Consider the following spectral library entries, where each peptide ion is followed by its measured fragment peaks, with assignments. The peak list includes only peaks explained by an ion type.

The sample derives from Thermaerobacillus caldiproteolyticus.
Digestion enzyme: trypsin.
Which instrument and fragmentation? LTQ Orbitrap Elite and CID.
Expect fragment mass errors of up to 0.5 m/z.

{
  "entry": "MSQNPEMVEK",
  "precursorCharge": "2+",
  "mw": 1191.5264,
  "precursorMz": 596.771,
  "peak_list": [[276.01,15,"y2"],[366.68,8,"y6²⁺"],[375.11,11,"y3"],[433.14,10,"a4"],[461.13,33,"b4"],[487.84,32,"y8²⁺"],[506.15,17,"y4"],[531.32,26,"y9²⁺"],[587.76,89,"p-H2O²⁺"],[687.24,7,"b6"],[732.32,100,"y6"],[733.33,35,"y6 13C"],[801.26,7,"b7-NH3"],[846.35,67,"y7"],[847.35,24,"y7 13C"],[917.35,12,"b8"],[974.42,19,"y8"],[975.39,10,"y8 13C"],[1046.41,11,"b9"],[1061.40,14,"y9"],[1062.46,8,"y9 13C"]]
}
Estimated probability: 99%

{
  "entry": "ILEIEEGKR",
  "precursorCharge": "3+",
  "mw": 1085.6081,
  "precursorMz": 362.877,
  "peak_list": [[175.06,2,"y1"],[199.18,18,"a2"],[227.15,16,"b2"],[421.88,22,"y7-H2O²⁺"],[430.92,100,"y7²⁺"],[487.49,40,"y8²⁺"]]
}
Estimated probability: 98%

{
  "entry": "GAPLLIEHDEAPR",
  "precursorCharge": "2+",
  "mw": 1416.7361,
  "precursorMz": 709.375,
  "peak_list": [[339.17,4,"b4"],[343.17,8,"y3"],[424.38,8,"a5"],[452.27,10,"b5"],[453.44,4,"b5 13C"],[472.25,14,"y4"],[540.29,9,"y9²⁺"],[565.45,10,"b6"],[566.41,4,"b6 13C"],[587.28,11,"y5"],[645.52,100,"y11²⁺"],[724.37,18,"y6"],[725.31,5,"y6 13C"],[831.42,9,"b8"],[853.38,38,"y7"],[854.41,14,"y7 13C"],[946.56,12,"b9"],[947.56,4,"b9 13C"],[966.47,38,"y8"],[967.48,16,"y8 13C"],[1075.61,7,"b10"],[1079.58,11,"y9"],[1080.55,5,"y9 13C"],[1146.59,5,"b11"]]
}
Estimated probability: 99%

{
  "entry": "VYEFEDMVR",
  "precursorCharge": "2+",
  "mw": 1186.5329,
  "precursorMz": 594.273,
  "peak_list": [[235.06,32,"a2"],[263.10,30,"b2"],[274.12,5,"y2"],[392.18,11,"b3"],[405.22,5,"y3"],[520.29,14,"y4"],[539.22,8,"b4"],[544.95,10,"y8²⁺"],[585.32,42,"p-H2O²⁺"],[649.31,21,"y5"],[668.30,6,"b5"],[796.39,54,"y6"],[797.37,17,"y6 13C"],[914.38,4,"b7"],[925.41,100,"y7"],[926.41,34,"y7 13C"],[1013.43,5,"b8"],[1088.51,6,"y8"]]
}
Estimated probability: 99%